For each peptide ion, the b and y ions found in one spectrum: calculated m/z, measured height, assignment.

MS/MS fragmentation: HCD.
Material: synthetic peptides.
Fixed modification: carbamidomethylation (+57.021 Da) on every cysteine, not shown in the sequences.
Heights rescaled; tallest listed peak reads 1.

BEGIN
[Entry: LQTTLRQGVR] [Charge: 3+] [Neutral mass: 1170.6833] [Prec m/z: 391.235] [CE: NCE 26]
|| mz || norm. int. || label ||
|| 175.119 || 0.04 || y1 ||
|| 242.150 || 0.06 || b2 ||
|| 308.188 || 0.01 || y5++ ||
|| 364.730 || 0.02 || y6++ ||
|| 415.254 || 0.07 || y7++ ||
|| 459.267 || 0.02 || y4 ||
|| 465.778 || 1.00 || y8++ ||
|| 529.807 || 0.55 || y9++ ||
END

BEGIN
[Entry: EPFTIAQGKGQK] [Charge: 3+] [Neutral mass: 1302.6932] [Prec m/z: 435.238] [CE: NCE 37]
|| mz || norm. int. || label ||
|| 147.113 || 0.18 || y1 ||
|| 275.171 || 0.02 || y2 ||
|| 323.188 || 0.06 || y6++ ||
|| 332.193 || 0.32 || y3 ||
|| 358.706 || 0.28 || y7++ ||
|| 415.248 || 0.12 || y8++ ||
|| 460.288 || 0.10 || y4 ||
|| 465.772 || 0.06 || y9++ ||
|| 517.309 || 0.73 || y5 ||
|| 539.306 || 0.01 || y10++ ||
|| 588.303 || 0.06 || b5 ||
|| 645.368 || 0.21 || y6 ||
|| 716.405 || 1.00 || y7 ||
|| 829.489 || 0.16 || y8 ||
|| 930.537 || 0.07 || y9 ||
END

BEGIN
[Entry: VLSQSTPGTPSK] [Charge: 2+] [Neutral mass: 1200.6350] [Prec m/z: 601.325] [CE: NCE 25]
|| mz || norm. int. || label ||
|| 147.113 || 0.02 || y1 ||
|| 213.160 || 0.58 || b2 ||
|| 234.145 || 0.01 || y2 ||
|| 300.192 || 0.12 || b3 ||
|| 331.198 || 0.33 || y3 ||
|| 428.250 || 0.07 || b4 ||
|| 432.245 || 0.02 || y4 ||
|| 451.733 || 0.05 || y9++ ||
|| 489.267 || 0.02 || y5 ||
|| 495.249 || 0.32 || y10++ ||
|| 515.282 || 0.04 || b5 ||
|| 551.791 || 0.11 || y11++ ||
|| 586.320 || 0.61 || y6 ||
|| 616.330 || 0.06 || b6 ||
|| 687.367 || 0.19 || y7 ||
|| 774.399 || 0.50 || y8 ||
|| 871.452 || 0.06 || b9 ||
|| 902.458 || 0.16 || y9 ||
|| 989.490 || 1.00 || y10 ||
|| 1102.574 || 0.04 || y11 ||
END

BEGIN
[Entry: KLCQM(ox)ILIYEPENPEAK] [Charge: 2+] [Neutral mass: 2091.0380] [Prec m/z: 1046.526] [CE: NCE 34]
|| mz || norm. int. || label ||
|| 147.113 || 0.08 || y1 ||
|| 218.150 || 0.49 || y2 ||
|| 347.193 || 0.05 || y3 ||
|| 402.217 || 0.06 || b3 ||
|| 444.245 || 1.00 || y4 ||
|| 530.276 || 0.05 || b4 ||
|| 558.288 || 0.29 || y5 ||
|| 677.311 || 0.08 || b5 ||
|| 687.331 || 0.04 || y6 ||
|| 784.384 || 0.94 || y7 ||
|| 790.395 || 0.15 || b6 ||
|| 873.434 || 0.03 || b14++ ||
|| 903.479 || 0.23 || b7 ||
|| 913.426 || 0.13 || y8 ||
|| 1016.563 || 0.21 || b8 ||
|| 1076.490 || 0.39 || y9 ||
|| 1179.626 || 0.10 || b9 ||
|| 1189.573 || 0.25 || y10 ||
|| 1302.658 || 0.24 || y11 ||
|| 1308.669 || 0.20 || b10 ||
|| 1415.742 || 0.12 || y12 ||
|| 1648.807 || 0.04 || b13 ||
END

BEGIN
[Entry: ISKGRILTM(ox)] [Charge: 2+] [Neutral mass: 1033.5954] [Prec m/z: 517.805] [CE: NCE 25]
|| mz || norm. int. || label ||
|| 166.053 || 0.24 || y1 ||
|| 201.123 || 0.10 || b2 ||
|| 267.101 || 0.23 || y2 ||
|| 329.218 || 0.03 || b3 ||
|| 380.185 || 0.03 || y3 ||
|| 386.240 || 0.02 || b4 ||
|| 417.747 || 0.69 || y7++ ||
|| 435.282 || 0.11 || b8++ ||
|| 461.263 || 1.00 || y8++ ||
|| 542.341 || 0.03 || b5 ||
|| 655.425 || 0.07 || b6 ||
|| 706.392 || 0.46 || y6 ||
|| 768.509 || 0.25 || b7 ||
|| 834.487 || 0.25 || y7 ||
|| 869.557 || 0.12 || b8 ||
|| 921.519 || 0.26 || y8 ||
END

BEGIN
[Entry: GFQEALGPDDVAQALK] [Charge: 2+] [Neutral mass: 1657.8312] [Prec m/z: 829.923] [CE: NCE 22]
|| mz || norm. int. || label ||
|| 147.113 || 0.07 || y1 ||
|| 205.097 || 0.02 || b2 ||
|| 260.197 || 0.09 || y2 ||
|| 331.234 || 0.11 || y3 ||
|| 333.156 || 0.08 || b3 ||
|| 459.293 || 0.05 || y4 ||
|| 462.198 || 0.08 || b4 ||
|| 530.330 || 0.06 || y5 ||
|| 533.235 || 0.26 || b5 ||
|| 629.398 || 0.02 || y6 ||
|| 646.320 || 0.51 || b6 ||
|| 703.341 || 0.25 || b7 ||
|| 727.878 || 0.08 || y14++ ||
|| 801.412 || 0.04 || y15++ ||
|| 956.505 || 0.41 || y9 ||
|| 1013.526 || 1.00 || y10 ||
|| 1126.610 || 0.28 || y11 ||
|| 1129.516 || 0.03 || b11 ||
|| 1197.647 || 0.12 || y12 ||
|| 1200.553 || 0.03 || b12 ||
|| 1326.690 || 0.05 || y13 ||
|| 1328.612 || 0.04 || b13 ||
|| 1399.649 || 0.04 || b14 ||
|| 1512.733 || 0.04 || b15 ||
END

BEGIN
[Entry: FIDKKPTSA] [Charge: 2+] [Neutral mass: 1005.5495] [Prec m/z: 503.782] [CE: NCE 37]
|| mz || norm. int. || label ||
|| 177.087 || 0.24 || y2 ||
|| 261.160 || 0.16 || b2 ||
|| 278.135 || 0.08 || y3 ||
|| 316.192 || 0.04 || y6++ ||
|| 316.692 || 0.01 || b5++ ||
|| 373.706 || 0.13 || y7++ ||
|| 375.187 || 1.00 || y4 ||
|| 376.187 || 0.21 || b3 ||
|| 430.248 || 0.23 || y8++ ||
|| 459.258 || 0.04 || b8++ ||
|| 503.282 || 0.44 || y5 ||
|| 504.282 || 0.19 || b4 ||
|| 631.377 || 0.31 || y6 ||
|| 632.377 || 0.13 || b5 ||
|| 746.404 || 0.84 || y7 ||
|| 830.477 || 0.01 || b7 ||
|| 859.488 || 0.11 || y8 ||
END

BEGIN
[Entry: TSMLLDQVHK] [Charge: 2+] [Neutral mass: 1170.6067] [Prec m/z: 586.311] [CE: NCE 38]
|| mz || norm. int. || label ||
|| 147.113 || 0.36 || y1 ||
|| 189.087 || 0.50 || b2 ||
|| 284.172 || 1.00 || y2 ||
|| 320.127 || 0.23 || b3 ||
|| 383.240 || 0.19 || y3 ||
|| 426.751 || 0.03 || y7++ ||
|| 433.212 || 0.05 || b4 ||
|| 511.299 || 0.19 || y4 ||
|| 626.326 || 0.53 || y5 ||
|| 739.410 || 0.75 || y6 ||
|| 852.494 || 0.50 || y7 ||
|| 983.534 || 0.20 || y8 ||
|| 1070.566 || 0.06 || y9 ||
END

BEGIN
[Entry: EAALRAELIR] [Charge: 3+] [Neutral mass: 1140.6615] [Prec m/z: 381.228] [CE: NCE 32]
|| mz || norm. int. || label ||
|| 175.119 || 0.32 || y1 ||
|| 201.087 || 0.03 || b2 ||
|| 288.203 || 0.14 || y2 ||
|| 379.238 || 0.44 || y6++ ||
|| 401.287 || 0.24 || y3 ||
|| 435.780 || 0.67 || y7++ ||
|| 471.298 || 1.00 || y8++ ||
|| 506.817 || 0.19 || y9++ ||
|| 530.330 || 0.08 || y4 ||
|| 541.309 || 0.09 || b5 ||
|| 601.367 || 0.19 || y5 ||
|| 612.346 || 0.02 || b6 ||
END

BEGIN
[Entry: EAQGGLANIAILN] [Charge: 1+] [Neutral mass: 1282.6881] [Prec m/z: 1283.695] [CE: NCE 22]
|| mz || norm. int. || label ||
|| 359.229 || 0.01 || y3 ||
|| 430.266 || 0.02 || y4 ||
|| 543.350 || 0.02 || y5 ||
|| 556.273 || 0.06 || b6 ||
|| 627.310 || 0.13 || b7 ||
|| 657.393 || 0.13 || y6 ||
|| 728.430 || 0.09 || y7 ||
|| 741.353 || 0.18 || b8 ||
|| 841.514 || 0.01 || y8 ||
|| 854.437 || 0.78 || b9 ||
|| 898.536 || 0.03 || y9 ||
|| 925.474 || 0.60 || b10 ||
|| 955.557 || 0.07 || y10 ||
|| 1038.558 || 1.00 || b11 ||
|| 1083.616 || 0.06 || y11 ||
|| 1151.642 || 0.70 || b12 ||
END

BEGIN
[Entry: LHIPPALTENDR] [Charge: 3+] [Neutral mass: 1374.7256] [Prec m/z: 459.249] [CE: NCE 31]
|| mz || norm. int. || label ||
|| 175.119 || 0.29 || y1 ||
|| 231.147 || 0.03 || b4++ ||
|| 251.150 || 0.65 || b2 ||
|| 279.674 || 0.05 || b5++ ||
|| 290.146 || 0.03 || y2 ||
|| 317.643 || 0.05 || y5++ ||
|| 364.234 || 0.83 || b3 ||
|| 404.189 || 0.39 || y3 ||
|| 461.287 || 0.13 || b4 ||
|| 506.757 || 0.02 || y9++ ||
|| 533.231 || 0.50 || y4 ||
|| 629.377 || 0.43 || b6 ||
|| 634.279 || 1.00 || y5 ||
|| 742.461 || 0.10 || b7 ||
|| 747.363 || 0.21 || y6 ||
|| 818.400 || 0.06 || y7 ||
|| 915.453 || 0.02 || y8 ||
END

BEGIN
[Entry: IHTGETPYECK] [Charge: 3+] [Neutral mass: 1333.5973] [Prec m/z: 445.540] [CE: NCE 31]
|| mz || norm. int. || label ||
|| 147.113 || 0.22 || y1 ||
|| 251.150 || 0.77 || b2 ||
|| 269.635 || 0.04 || b5++ ||
|| 307.143 || 0.78 || y2 ||
|| 320.158 || 0.04 || b6++ ||
|| 348.655 || 1.00 || y5++ ||
|| 352.198 || 0.18 || b3 ||
|| 399.179 || 0.02 || y6++ ||
|| 409.219 || 0.11 || b4 ||
|| 436.186 || 0.33 || y3 ||
|| 538.262 || 0.54 || b5 ||
|| 599.249 || 0.83 || y4 ||
|| 639.310 || 0.22 || b6 ||
|| 696.302 || 0.78 || y5 ||
END

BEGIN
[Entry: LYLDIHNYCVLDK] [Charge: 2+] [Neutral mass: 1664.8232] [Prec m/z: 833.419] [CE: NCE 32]
|| mz || norm. int. || label ||
|| 147.113 || 0.54 || y1 ||
|| 262.140 || 0.75 || y2 ||
|| 277.155 || 1.00 || b2 ||
|| 375.224 || 0.54 || y3 ||
|| 390.239 || 0.17 || b3 ||
|| 474.292 || 0.12 || y4 ||
|| 505.266 || 0.62 || b4 ||
|| 524.748 || 0.33 || y8++ ||
|| 581.290 || 0.17 || y9++ ||
|| 634.323 || 0.29 || y5 ||
|| 638.803 || 0.21 || y10++ ||
|| 695.345 || 0.33 || y11++ ||
|| 755.409 || 0.29 || b6 ||
|| 776.877 || 0.25 || y12++ ||
|| 797.386 || 0.33 || y6 ||
|| 869.452 || 0.17 || b7 ||
|| 911.429 || 0.83 || y7 ||
|| 1048.488 || 0.96 || y8 ||
|| 1161.572 || 0.17 || y9 ||
|| 1276.599 || 0.42 || y10 ||
|| 1291.614 || 0.25 || b10 ||
|| 1389.683 || 0.25 || y11 ||
|| 1519.725 || 0.12 || b12 ||
END